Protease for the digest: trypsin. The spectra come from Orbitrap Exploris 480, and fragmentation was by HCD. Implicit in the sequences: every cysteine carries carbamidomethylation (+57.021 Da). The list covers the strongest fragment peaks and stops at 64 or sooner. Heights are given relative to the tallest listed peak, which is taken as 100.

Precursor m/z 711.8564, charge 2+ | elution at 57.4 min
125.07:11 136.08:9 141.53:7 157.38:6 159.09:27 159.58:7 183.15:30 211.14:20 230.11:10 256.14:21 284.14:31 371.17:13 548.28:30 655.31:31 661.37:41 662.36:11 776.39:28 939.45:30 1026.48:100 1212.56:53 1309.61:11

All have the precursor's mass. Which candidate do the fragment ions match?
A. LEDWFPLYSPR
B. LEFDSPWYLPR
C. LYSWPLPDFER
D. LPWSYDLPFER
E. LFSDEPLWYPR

Answer: D (LPWSYDLPFER). Match counts for b and y ions: 2 for A, 2 for B, 3 for C, 9 for D and 2 for E.

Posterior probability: 99%
Annotation: 136.08 (immonium Y), 159.09 (immonium W), 183.15 (a(2)), 211.14 (b(2)), 256.14 (int(PW-CO)), 284.14 (int(PW)), 371.17 (int(PWS)), 548.28 (y(4)), 655.31 (y(10) 2+), 661.37 (y(5)), 776.39 (y(6)), 939.45 (y(7)), 1026.48 (y(8)), 1212.56 (y(9)), 1309.61 (y(10))